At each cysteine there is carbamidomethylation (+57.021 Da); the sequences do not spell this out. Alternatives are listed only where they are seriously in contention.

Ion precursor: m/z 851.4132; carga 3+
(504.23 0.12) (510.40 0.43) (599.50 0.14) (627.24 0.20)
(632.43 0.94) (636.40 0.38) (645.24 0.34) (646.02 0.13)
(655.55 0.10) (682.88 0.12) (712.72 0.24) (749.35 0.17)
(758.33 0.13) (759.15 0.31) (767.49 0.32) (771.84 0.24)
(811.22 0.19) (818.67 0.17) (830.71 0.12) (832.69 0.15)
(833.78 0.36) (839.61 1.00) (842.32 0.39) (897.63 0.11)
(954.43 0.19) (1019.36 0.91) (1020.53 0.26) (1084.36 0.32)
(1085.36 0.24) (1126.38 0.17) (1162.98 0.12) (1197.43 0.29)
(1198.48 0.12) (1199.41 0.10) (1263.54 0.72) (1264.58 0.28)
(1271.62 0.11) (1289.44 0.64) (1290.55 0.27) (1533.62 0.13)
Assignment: VW(+15.99)EDRPSSAGSTPFPYNPLIM(+15.99)R
P(correct): 0.30
Neutral mass: 2551.218 Da
Peak assignments:
632.43	y(10)(2+)
1019.36	y(8)
1263.54	y(10)
1289.44	b(12)
510.40	y(8)(2+)
636.40	b(12)-H2O(2+)
833.78	y(15)(2+)
645.24	y(5)
1084.36	b(10)-NH3
767.49	b(14)(2+)
759.15	y(6)
1264.58	y(10) 13C
1290.55	b(12) 13C
1020.53	y(8) 13C
1085.36	b(10)-NH3 13C
627.24	y(5)-H2O
954.43	b(17)(2+)
818.67	y(21)(3+)
1126.38	y(20)(2+)
1533.62	b(14)
758.33	b(14)-H2O(2+)
682.88	y(11)(2+)
897.63	b(16)(2+)

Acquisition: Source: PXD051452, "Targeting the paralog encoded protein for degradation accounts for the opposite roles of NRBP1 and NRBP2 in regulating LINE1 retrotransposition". The sample was obtained from Homo sapiens. Experimental condition: strain: MCF-7; material: cells; extract: immunoprecipitate, in-gel trypsin digest. Digestion: trypsin. MS2 resolution: low (0.5 m/z tolerance).